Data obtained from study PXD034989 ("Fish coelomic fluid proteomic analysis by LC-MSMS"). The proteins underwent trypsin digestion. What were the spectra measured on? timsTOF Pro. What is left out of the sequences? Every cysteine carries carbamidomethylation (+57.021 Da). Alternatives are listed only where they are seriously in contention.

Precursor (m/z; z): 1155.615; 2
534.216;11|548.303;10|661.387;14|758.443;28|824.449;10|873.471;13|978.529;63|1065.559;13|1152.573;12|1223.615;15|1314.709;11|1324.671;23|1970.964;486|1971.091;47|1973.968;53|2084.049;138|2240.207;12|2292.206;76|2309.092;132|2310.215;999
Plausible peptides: {"LLLPGTYDITASSPGYLSNTVK": 0.99}
Mods: none | Formula: C105H168N24O34 | Matched intensity: 84% | Bonds covered: 11 of 21 | Observed mass: 2309.215 Da
Labelled peaks: 534.216 = internal PGTYD; 548.303 = y5; 661.387 = y6; 758.443 = b7; 824.449 = y7; 873.471 = b8; 978.529 = y9; 1065.559 = y10; 1223.615 = y12; 1324.671 = y13; 1970.964 = y19; 2084.049 = y20; 2310.215 = precursor